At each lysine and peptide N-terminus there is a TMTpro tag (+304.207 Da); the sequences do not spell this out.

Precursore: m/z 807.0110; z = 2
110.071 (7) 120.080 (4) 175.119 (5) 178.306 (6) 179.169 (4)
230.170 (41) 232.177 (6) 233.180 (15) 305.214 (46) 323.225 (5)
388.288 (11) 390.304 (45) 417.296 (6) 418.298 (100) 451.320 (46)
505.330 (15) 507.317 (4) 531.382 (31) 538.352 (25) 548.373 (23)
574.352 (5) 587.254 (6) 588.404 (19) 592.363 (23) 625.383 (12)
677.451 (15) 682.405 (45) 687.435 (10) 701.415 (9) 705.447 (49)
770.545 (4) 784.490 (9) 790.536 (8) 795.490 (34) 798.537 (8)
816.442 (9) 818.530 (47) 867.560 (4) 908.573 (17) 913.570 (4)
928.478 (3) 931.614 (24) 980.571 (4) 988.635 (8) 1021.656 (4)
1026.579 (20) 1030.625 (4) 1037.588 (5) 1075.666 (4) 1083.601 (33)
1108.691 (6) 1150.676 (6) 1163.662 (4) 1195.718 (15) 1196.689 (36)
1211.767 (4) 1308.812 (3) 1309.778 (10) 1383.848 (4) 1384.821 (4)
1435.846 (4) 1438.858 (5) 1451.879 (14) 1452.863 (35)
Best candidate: LSSLIIGSSK
Chance of being right: 99%
Mods: only the fixed ones
Molecular formula: C60[13C]14H131N13[15N]4O21
Calculated mass: 1612.0057 Da
Precursor mass error: +1.1 ppm
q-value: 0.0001
Protein match: La-related protein 4B (Larp4b, Q6A0A2)
Location: 556-565
Order not fixed by the main ion series: none
Peak labels:
- cleaved tag, 305.214
- a1, 390.304
- b1, 418.298
- y1, 451.320
- b2, 505.330
- y2, 538.352
- b3-H2O, 574.352
- b3, 592.363
- y3, 625.383
- a4, 677.451
- y4, 682.405
- b4-H2O, 687.435
- b4, 705.447
- a5, 790.536
- y5, 795.490
- b5, 818.530
- y6, 908.573
- b6, 931.614
- b7, 988.635
- y7, 1021.656
- b8, 1075.666
- y8, 1108.691
- y9, 1195.718

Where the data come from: The sample under study is from Mus musculus. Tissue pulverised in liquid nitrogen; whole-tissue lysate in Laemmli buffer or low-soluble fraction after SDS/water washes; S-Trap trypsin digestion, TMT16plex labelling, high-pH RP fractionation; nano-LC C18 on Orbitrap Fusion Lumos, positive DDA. Sample conditions: strain: C57BL/6J; genotype: wild type; mixed in run: ages 6, 15, 24 and 30 months. The proteins underwent trypsin digestion. Run on Orbitrap Fusion Lumos.